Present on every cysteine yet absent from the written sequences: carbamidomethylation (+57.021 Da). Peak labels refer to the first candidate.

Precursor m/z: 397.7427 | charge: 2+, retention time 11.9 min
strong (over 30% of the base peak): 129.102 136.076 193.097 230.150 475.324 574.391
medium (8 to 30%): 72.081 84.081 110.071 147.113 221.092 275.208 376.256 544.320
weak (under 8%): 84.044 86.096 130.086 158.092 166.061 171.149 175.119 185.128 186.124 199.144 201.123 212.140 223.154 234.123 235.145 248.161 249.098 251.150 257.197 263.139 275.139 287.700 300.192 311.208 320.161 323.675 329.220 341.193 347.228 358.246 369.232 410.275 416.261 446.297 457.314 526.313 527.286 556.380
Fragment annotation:
y1 +K: 147.113
y2 +K: 275.208
y3 +T: 376.256
y4 +V: 475.324
y5 +V: 574.391
y5^2: 287.700
y6^2 +Y: 369.232
b2 +GY: 221.092
b3 +V: 320.161
y1-H2O: 129.102
y1-NH3: 130.086
y2-H2O: 257.197
y3-H2O: 358.246
y4-H2O: 457.314
y5-H2O: 556.380
a2: 193.097
VV-CO internal: 171.149
VV internal: 199.144
VT internal: 201.123
TK-H2O internal: 212.140
TK internal: 230.150
YV-CO internal: 235.145
YV internal: 263.139
VVT internal: 300.192
VTK-H2O internal: 311.208
VTK internal: 329.220
Imm-V: 72.081
Imm-K-NH3: 84.081
Imm-Y: 136.076
Hits:
#1 GYVVTKK: firm
Chemical formula: C37H63N9O10 | Precursor error: +1.3 ppm | Matched intensity: 87% | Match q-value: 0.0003 | Species: Toxoplasma gondii | Measured neutral mass: 793.471 Da

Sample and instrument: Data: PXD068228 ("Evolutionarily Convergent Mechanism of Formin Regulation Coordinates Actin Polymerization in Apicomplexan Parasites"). Source organism: Toxoplasma gondii ME49. Experimental condition: strain: ME49; extract: in-gel tryptic digest. Proteins were proteolysed with trypsin. The peptides were measured on Orbitrap Eclipse.